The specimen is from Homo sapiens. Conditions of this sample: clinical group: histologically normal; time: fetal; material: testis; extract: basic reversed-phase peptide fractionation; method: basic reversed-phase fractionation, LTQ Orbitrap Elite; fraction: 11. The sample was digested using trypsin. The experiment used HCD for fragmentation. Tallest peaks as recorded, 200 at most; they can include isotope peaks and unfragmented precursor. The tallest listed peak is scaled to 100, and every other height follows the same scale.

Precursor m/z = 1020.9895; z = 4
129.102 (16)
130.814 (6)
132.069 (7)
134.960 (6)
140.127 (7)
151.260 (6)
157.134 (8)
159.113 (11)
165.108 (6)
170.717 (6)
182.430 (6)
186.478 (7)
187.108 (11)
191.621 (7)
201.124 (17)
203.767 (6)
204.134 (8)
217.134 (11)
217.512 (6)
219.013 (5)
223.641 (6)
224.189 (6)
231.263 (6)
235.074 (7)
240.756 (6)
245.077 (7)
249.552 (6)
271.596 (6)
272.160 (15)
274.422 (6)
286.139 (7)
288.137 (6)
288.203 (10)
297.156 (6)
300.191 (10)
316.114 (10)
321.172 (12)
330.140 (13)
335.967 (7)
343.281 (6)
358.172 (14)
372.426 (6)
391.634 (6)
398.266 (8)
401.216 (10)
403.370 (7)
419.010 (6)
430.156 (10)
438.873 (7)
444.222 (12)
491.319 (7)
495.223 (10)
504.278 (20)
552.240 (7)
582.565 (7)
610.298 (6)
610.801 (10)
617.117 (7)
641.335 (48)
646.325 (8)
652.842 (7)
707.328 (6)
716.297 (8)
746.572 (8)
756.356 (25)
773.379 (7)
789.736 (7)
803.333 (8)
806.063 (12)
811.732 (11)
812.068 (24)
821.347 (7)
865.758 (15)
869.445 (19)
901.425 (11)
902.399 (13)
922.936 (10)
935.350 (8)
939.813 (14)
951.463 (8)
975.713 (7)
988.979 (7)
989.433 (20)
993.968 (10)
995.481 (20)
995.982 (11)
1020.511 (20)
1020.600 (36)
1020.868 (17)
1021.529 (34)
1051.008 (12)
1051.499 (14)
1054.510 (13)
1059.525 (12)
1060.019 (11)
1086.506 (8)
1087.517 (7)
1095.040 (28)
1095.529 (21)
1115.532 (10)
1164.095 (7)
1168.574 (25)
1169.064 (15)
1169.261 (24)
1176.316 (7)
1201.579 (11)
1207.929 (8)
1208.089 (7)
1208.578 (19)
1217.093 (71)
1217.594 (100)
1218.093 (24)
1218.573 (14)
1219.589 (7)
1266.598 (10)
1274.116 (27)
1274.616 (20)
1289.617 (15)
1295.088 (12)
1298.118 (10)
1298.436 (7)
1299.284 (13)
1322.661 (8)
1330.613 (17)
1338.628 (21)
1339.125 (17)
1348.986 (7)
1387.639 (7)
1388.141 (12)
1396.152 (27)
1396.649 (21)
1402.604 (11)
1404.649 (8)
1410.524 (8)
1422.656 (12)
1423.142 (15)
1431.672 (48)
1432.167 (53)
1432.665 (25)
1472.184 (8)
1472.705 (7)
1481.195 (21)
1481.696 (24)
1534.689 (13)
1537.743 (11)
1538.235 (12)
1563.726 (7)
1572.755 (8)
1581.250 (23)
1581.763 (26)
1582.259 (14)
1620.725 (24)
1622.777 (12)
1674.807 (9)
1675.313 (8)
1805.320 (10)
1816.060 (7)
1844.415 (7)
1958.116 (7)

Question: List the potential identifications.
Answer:
* VSNGAGTM(+15.99)SVSLVADENPFAQGALKSEDC(+57.02)FILDHGKDGK: 99%

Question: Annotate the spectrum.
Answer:
| m/z | ion |
|---|---|
| 1217.594 | y22 2+ isotope |
| 1217.093 | y22 2+ |
| 1432.167 | y26 2+ isotope |
| 1431.672 | y26 2+ |
| 641.335 | y6 |
| 1095.040 | y20 2+ |
| 1396.152 | y25 2+ |
| 1274.116 | y23 2+ |
| 1581.763 | y29 2+ isotope |
| 1432.665 | y26 2+ 2nd isotope |
| 1168.574 | y21 2+ |
| 756.356 | y7 |
| 1620.725 | y14 |
| 812.068 | y22 3+ isotope |
| 1218.093 | y22 2+ 2nd isotope |
| 1481.696 | y27 2+ isotope |
| 1581.250 | y29 2+ |
| 1396.649 | y25 2+ isotope |
| 1481.195 | y27 2+ |
| 1338.628 | y24 2+ |
| 504.278 | y5 |
| 995.481 | y18 2+ |
| 1274.616 | y23 2+ isotope |
| 989.433 | b11-H2O |
| 1208.578 | y22-NH3 2+ |
| 869.445 | y8 |
| 201.124 | internal SL |
| 1339.125 | y24 2+ isotope |
| 1330.613 | b27-NH3 2+ |
| 129.102 | y1-H2O |
| 1289.617 | y11 |
| 1582.259 | y29 2+ 2nd isotope |
| 358.172 | b4 |
| 330.140 | internal SNGA |
| 902.399 | b10-H2O |
| 1054.510 | y29 3+ |
| 1534.689 | b16 |
| 1422.656 | y26-H2O 2+ |
| 1059.525 | y19 2+ |
| 1538.235 | y28 2+ isotope |
| 321.172 | y6 2+ |
| 444.222 | internal PFAQ |
| 1051.008 | y19-NH3 2+ |
| 1060.019 | y19 2+ isotope |
| 995.982 | y18 2+ isotope |
| 1201.579 | b13-H2O |
| 811.732 | y22 3+ |
| 1537.743 | y28 2+ |
| 159.113 | a2 |
| 187.108 | b2 |
| 300.191 | internal VSL |
| 430.156 | internal ADEN |
| 316.114 | internal ADE |
| 922.936 | y16-NH3 2+ |
| 1086.506 | y20-NH3 2+ |
| 716.297 | b8-H2O |
| 803.333 | b9-H2O |
| 1472.184 | y27-H2O 2+ |
| 1572.755 | y29-NH3 2+ |
| 204.134 | y2 |
| 1404.649 | y12 |
| 1472.705 | y27-NH3 2+ |
| 821.347 | b9 |
| 286.139 | internal VAD |
| 235.074 | internal M(+15.99)S |
| 1387.639 | b15-H2O |
| 1208.089 | y22-H2O 2+ |
| 245.077 | internal DE |

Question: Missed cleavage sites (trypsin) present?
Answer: The sequence shows 2: after K25 and K36.

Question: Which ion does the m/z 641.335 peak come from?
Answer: The signal at m/z 641.335 is annotated y6: the last 6 residues (HGKDGK), charge 1+.

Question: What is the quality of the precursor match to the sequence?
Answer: The error is +2.1 ppm relative to the theoretical m/z of 1020.9874.